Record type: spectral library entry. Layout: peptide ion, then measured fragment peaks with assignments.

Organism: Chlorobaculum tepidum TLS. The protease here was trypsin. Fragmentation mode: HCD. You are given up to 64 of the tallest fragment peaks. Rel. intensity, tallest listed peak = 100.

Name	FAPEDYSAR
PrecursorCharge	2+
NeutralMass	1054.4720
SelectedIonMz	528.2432
183.1136; 1
191.1181; 28 [a2]
199.1079; 21 [internal PE-CO]
219.1131; 10 [b2]
227.1028; 15 [internal PE]
227.1146; 1
229.1301; 2 [y2-NH3]
245.0770; 1 [internal ED]
246.1559; 1 [y2]
248.6299; 1 [y4++]
316.1623; 2 [b3]
333.1888; 6 [y3]
342.1300; 8 [internal PED]
410.1856; 5 [y7-H2O++]
419.1909; 100 [y7++]
454.7098; 2 [y8++]
477.1994; 2
479.2250; 2 [y4-NH3]
496.2519; 28 [y4]
602.3478; 1
611.2196; 1
611.2788; 57 [y5]
611.3375; 1
672.3661; 4
711.3569; 1
722.3104; 4 [y6-H2O]
740.3211; 63 [y6]
750.3022; 1
819.3662; 2 [y7-H2O]
820.3481; 2 [y7-NH3]
826.3774; 1
837.3729; 70 [y7]
837.4428; 1
908.4098; 3 [y8]
Reliability: almost certain

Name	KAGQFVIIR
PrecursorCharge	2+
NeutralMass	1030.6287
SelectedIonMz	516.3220
183.1123; 16 [b2-NH3]
185.1650; 13
187.1079; 21
187.1444; 21
188.1031; 21
189.0867; 11
197.1290; 17
198.0875; 19
199.0713; 10
201.1233; 20
204.1343; 17
215.1394; 25
216.0977; 25
217.0816; 18
226.1181; 15
233.1649; 13
235.1326; 9
243.1348; 14
257.1606; 23 [b3]
263.9913; 10
274.1874; 100
283.1430; 15
283.1764; 11
288.2036; 22 [y2]
304.1629; 15
324.4567; 12
329.1799; 10
353.5586; 11
368.6201; 10
394.6860; 10
395.1294; 9
401.2877; 14 [y3]
407.7907; 13
408.9192; 10
415.2116; 12
417.2264; 20
423.2351; 15
424.2316; 16
444.2201; 21
445.2235; 63
452.2340; 16
499.2879; 13
538.2637; 18
572.3973; 13
647.4237; 17 [y5]
701.3279; 23
702.3276; 45
718.3523; 32
815.4146; 43
816.4080; 21
832.5052; 65 [y7]
846.4557; 22
903.5413; 100 [y8]
931.4927; 15
Reliability: almost certain

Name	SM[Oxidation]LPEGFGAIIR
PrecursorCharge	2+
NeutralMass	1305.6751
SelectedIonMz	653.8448
183.1494; 1
199.1079; 3 [internal PE-CO]
200.0376; 7
200.1392; 1
201.1232; 2
215.1391; 1
218.0482; 6
227.1026; 4 [internal PE]
235.0747; 48 [b2]
256.1662; 2
277.1191; 1
284.1242; 2 [internal PEG]
284.1606; 5 [b3-CH4SO]
288.2030; 2 [y2]
316.1495; 1
330.1491; 2 [b3-H2O]
348.1590; 9 [b3]
401.2882; 1 [y3]
403.1974; 1
471.2641; 1 [y9-H2O++]
480.2692; 12 [y9++]
485.2041; 1
505.2748; 1
529.3466; 5 [y5]
536.8122; 3 [y10++]
540.2474; 1
559.2505; 2 [internal PEGFGA]
625.2983; 6
644.3386; 1
672.3372; 2
676.4151; 2 [y6]
718.4302; 1
733.4357; 17 [y7]
785.4180; 1
818.4710; 1
819.4768; 1
844.4724; 2 [y8-H2O]
862.4783; 11 [y8]
933.5466; 1
934.5450; 2
941.5208; 3 [y9-H2O]
942.5071; 2 [y9-NH3]
959.5305; 100 [y9]
1006.5883; 1
1063.5980; 1
1072.6150; 18 [y10]
Reliability: almost certain

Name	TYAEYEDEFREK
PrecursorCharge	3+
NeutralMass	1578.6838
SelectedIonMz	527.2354
181.0972; 5
186.1238; 4
187.0714; 15
192.1019; 5
193.0972; 5
201.0871; 12
204.1343; 11
207.1129; 5
212.1031; 4
235.1079; 4
237.1235; 73 [a2]
240.1344; 14
245.0955; 20
247.1079; 6 [b2-H2O]
258.1448; 5 [y2-H2O]
265.1185; 18 [b2]
283.1767; 10
293.1134; 6
301.1873; 53
323.1718; 9
340.1984; 9
358.2091; 100
364.1509; 5 [internal YAE]
408.1595; 7
457.2773; 48
484.2221; 5
530.2249; 5
558.2547; 20 [y8++]
579.3254; 10 [y4]
594.2235; 15
613.7704; 6 [y9-H2O++]
622.7760; 7 [y9++]
627.3829; 36
638.3150; 8
648.2895; 5
658.2946; 21 [y10++]
693.2918; 7
694.2946; 9
704.3079; 5
705.3105; 6
708.3681; 13 [y5]
726.4509; 6
727.4539; 7
753.3416; 20
769.3523; 4
770.3536; 4
787.3633; 6
823.3942; 25 [y6]
833.3502; 15
834.3522; 20
851.3611; 15
852.3632; 23
866.4254; 11
868.4205; 5
869.4217; 5
886.4305; 5
887.4334; 7
905.4240; 4
932.4176; 11
933.4203; 21
950.4290; 12
951.4315; 25
952.4352; 36 [y7]
1115.4999; 23 [y8]
Reliability: almost certain